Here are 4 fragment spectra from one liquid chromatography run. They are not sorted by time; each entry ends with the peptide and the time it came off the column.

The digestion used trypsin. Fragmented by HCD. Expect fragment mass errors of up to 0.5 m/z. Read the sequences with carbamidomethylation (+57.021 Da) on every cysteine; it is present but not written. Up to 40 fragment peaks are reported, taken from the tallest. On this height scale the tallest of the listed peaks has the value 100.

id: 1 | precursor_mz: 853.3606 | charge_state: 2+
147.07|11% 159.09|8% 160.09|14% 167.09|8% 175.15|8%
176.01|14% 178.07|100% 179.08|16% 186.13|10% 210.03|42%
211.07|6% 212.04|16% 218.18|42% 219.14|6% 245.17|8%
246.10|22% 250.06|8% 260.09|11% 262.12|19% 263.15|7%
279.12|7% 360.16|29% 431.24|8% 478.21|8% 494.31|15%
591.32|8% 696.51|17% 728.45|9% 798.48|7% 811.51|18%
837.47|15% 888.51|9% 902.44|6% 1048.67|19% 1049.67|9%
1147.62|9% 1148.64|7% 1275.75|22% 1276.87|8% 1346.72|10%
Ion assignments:
262.12: y2 +DK
478.21: y4 +SE
591.32: y5 +L
728.45: y6 +H
888.51: y7 +C
1048.67: y8 +C
1147.62: y9 +V
1275.75: y11 +GA
1346.72: y12 +A
175.15: b1 +(carb)-M
246.10: b2 +A
360.16: b3 +N
431.24: b4 +A
245.17: y2-NH3
218.18: a2
147.07: y1 or a1
1049.67: y8+i
1148.64: y9+i
1276.87: y11+i
Best candidate: (carb)-MANAGAVCCHLSEDK (strong, 85%)
tR = 31.7 min

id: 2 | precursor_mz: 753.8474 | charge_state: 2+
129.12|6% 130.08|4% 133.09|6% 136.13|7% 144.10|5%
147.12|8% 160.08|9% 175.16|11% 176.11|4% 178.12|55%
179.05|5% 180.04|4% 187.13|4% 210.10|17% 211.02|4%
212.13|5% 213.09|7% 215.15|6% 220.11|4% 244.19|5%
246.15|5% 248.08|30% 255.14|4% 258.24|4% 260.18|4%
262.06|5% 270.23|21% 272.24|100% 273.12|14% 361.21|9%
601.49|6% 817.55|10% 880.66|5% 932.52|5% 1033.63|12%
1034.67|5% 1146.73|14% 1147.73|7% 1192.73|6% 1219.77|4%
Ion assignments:
175.16: y1 +R
272.24: y2 +P
817.55: y7
932.52: y8 +D
1033.63: y9 +T
1146.73: y10 +I
248.08: b2 +SC
361.21: b3 +I
255.14: y2-NH3
220.11: a2
1034.67: y9+i
1147.73: y10+i
Best candidate: SCIITDSQTNDPR (very strong, 99%)
tR = 35.5 min

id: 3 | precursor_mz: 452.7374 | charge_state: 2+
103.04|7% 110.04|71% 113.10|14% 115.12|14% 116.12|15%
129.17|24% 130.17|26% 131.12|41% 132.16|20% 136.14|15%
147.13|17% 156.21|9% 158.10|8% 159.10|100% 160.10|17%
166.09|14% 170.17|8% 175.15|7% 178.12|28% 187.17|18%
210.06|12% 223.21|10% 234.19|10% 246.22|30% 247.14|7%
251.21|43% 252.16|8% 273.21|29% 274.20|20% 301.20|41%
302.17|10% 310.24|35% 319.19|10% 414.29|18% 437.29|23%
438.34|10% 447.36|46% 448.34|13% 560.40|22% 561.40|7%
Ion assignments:
147.13: y1 +K
310.24: y2 +Y
447.36: y3 +H
560.40: y4 +I
129.17: y1-H2O
130.17: y1-NH3
131.12: a2
110.04: immonium H
136.14: immonium Y
448.34: y3+i
561.40: y4+i
Best candidate: ASWIHYK (very strong, 98%)
tR = 38.3 min

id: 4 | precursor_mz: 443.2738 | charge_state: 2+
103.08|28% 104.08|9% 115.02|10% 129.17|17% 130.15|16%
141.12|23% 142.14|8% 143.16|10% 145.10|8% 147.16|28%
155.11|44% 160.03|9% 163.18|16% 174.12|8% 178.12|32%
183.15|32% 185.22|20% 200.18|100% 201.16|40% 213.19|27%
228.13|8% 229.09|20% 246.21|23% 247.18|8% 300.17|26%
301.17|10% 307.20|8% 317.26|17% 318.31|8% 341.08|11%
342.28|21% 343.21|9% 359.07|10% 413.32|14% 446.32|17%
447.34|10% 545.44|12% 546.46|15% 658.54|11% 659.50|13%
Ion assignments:
147.16: y1 +K
246.21: y2 +V
317.26: y3 +A
446.32: y4 +E
545.44: y5 +V
658.54: y6 +I
228.13: b2 +NI
129.17: y1-H2O
200.18: a2
Best candidate: NIIVEAVK (very strong, 99%)
tR = 46.4 min